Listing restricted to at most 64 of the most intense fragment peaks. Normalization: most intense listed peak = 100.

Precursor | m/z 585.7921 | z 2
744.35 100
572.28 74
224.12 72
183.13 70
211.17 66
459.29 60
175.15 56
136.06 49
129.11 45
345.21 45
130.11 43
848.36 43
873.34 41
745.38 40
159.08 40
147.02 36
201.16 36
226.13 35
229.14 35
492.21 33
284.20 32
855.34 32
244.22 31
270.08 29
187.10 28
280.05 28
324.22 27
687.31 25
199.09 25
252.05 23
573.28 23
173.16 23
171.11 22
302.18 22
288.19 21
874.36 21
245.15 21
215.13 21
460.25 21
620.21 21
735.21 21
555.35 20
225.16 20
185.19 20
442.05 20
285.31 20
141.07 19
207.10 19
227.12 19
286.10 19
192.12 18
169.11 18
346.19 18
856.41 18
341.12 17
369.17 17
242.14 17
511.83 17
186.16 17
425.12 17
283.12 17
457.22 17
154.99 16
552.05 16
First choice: [Gln->pyro-Glu]-QSVEGDINGLR
ID confidence: confident, 99%
Alternative assignments: nothing close
Explained intensity: 33% | Bond coverage: 9 of 10 | Source protein: Keratin, type I cytoskeletal 16 (Krt16, Q9Z2K1) | Protein positions: 210-220
Marked peaks:
  171.11 a2+
  175.15 y1+
  199.09 b2+
  270.08 a3+
  280.05 b3-H2O+
  288.19 y2+
  345.21 y3+
  459.29 y4+
  460.25 y4+ iso1
  555.35 y5-NH3+
  572.28 y5+
  573.28 y5+ iso1
  687.31 y6+
  744.35 y7+
  745.38 y7+ iso1
  873.34 y8+
  874.36 y8+ iso1

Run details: Sample species: Mus musculus. MS instrument: Orbitrap Fusion Lumos. Low-resolution MS/MS; allow 0.5 m/z on fragment masses.